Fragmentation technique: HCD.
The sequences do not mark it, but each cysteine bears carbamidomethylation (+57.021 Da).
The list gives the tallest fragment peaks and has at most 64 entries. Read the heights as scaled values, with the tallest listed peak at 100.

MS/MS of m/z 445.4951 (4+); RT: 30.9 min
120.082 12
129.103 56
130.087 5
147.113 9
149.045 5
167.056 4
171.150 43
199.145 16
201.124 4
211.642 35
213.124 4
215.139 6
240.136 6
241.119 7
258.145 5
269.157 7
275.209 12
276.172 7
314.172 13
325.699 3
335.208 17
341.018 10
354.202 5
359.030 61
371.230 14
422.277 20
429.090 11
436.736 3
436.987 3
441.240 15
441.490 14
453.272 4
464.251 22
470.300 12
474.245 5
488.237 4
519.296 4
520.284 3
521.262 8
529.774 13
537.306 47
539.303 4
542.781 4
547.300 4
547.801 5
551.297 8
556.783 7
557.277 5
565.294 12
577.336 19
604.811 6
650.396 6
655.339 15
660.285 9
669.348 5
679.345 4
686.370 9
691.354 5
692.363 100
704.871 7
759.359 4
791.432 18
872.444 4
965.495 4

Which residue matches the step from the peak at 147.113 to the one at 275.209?
Observed difference: 128.096. Matching residue: lysine (K). Residue mass: 128.095.

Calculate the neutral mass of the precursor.
1777.951 Da, the result of (m/z minus 1.00728) times 4.

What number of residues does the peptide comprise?
It contains 15 residues.

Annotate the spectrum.
y1 +K	147.11
y2 +K	275.21
y3 +F	422.28
y3 2+	211.64
y4 +D	537.31
y4 2+	269.16
y5 +L	650.40
y5 2+	325.70
y8 +EDA	965.50
y9 2+ +K	547.30
y10 2+ +D	604.81
y11 2+ +T	655.34
y12 2+ +V	704.87
b2 +KE	258.15
b3 +I	371.23
b4 +V	470.30
b6 +TD	686.37
b9 2+ +KED	529.77
b10 2+ +A	565.29
b12 2+ +LD	679.35
y1-H2O	129.10
y1-NH3	130.09
y4-H2O	519.30
y4-NH3	520.28
y8-H2O 2+	474.25
b2-H2O	240.14
b2-NH3	241.12
b3-NH3	354.20
b4-NH3	453.27
b6-NH3	669.35
b9-NH3 2+	521.26
b10-NH3 2+	556.78
precursor-NH3 4+	441.24
internal VT	201.12
internal FK	276.17
imm(F)	120.08
precursor-NH3 4+ isotope	441.49
y9 2+ isotope	547.80

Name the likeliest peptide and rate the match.
KEIVTDKEDALDFKK [0.99]

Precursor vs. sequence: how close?
Error +2.9 ppm vs. calculated m/z 445.4938.

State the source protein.
Cyclin-dependent kinase 13 (CDK13, Q14004), residues 768 to 782.

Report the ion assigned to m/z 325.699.
m/z 325.699: y5 2+, the last 5 residues (LDFKK), charge 2+.

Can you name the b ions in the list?
b2, b3, b4, b6, b9, b10 and b12.